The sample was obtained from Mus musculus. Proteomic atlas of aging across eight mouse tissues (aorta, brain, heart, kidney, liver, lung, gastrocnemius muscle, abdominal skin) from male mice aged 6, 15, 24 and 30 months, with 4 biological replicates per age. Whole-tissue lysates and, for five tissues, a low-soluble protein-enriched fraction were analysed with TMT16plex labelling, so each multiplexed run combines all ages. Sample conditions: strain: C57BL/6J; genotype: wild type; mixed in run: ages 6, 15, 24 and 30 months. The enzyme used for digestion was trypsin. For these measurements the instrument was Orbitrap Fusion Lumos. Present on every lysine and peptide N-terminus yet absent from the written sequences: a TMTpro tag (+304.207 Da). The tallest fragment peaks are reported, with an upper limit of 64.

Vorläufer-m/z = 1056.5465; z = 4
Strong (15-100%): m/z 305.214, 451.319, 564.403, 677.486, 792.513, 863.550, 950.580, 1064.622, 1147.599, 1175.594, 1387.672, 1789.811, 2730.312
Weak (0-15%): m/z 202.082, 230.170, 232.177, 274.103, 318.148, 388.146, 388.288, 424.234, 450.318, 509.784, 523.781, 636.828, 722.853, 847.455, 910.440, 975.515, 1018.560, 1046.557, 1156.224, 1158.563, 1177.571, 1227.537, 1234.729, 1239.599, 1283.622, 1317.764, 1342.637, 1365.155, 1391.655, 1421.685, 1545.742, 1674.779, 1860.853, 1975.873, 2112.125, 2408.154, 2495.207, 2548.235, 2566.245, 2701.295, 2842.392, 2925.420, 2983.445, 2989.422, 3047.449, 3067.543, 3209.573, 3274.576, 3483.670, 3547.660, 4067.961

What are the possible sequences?
1) QREEQAEPDGTEDADKSAYLM(ox)GLNSADLLK: 0.99

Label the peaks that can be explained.
y1 +K 451.319
y2 +L 564.403
y3 +L 677.486
y4 +D 792.513
y5 +A 863.550
y6 +S 950.580
y7 +N 1064.622
y9 +GL 1234.729
b4 847.455
b4^2+ 424.234
b5 +Q 975.515
b6 +A 1046.557
b6^2+ 523.781
b7 +E 1175.594
b8^2+ +P 636.828
b9 +D 1387.672
b10^2+ +G 722.853
b11 +T 1545.742
b12 +E 1674.779
b13 +D 1789.811
b14 +A 1860.853
b15 +D 1975.873
b17 +KS 2495.207
b18 +A 2566.245
b18^2+ 1283.622
b19^2+ +Y 1365.155
b19^3+ 910.440
b20 +L 2842.392
b21 +M(ox) 2989.422
y10-CH4SO 1317.764
b7-NH3 1158.563
b17-NH3^2+ 1239.599
b18-H2O 2548.235
b21-CH4SO 2925.420
b24-CH4SO 3209.573
a6 1018.560
a7 1147.599
int(NS) 202.082
int(DGT) 274.103
int(LM(ox)G) 318.148
int(NSAD) 388.146
whole tag 305.214

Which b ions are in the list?
b4, b5, b6, b7, b8, b9, b10, b11, b12, b13, b14, b15, b17, b18, b19, b20 and b21.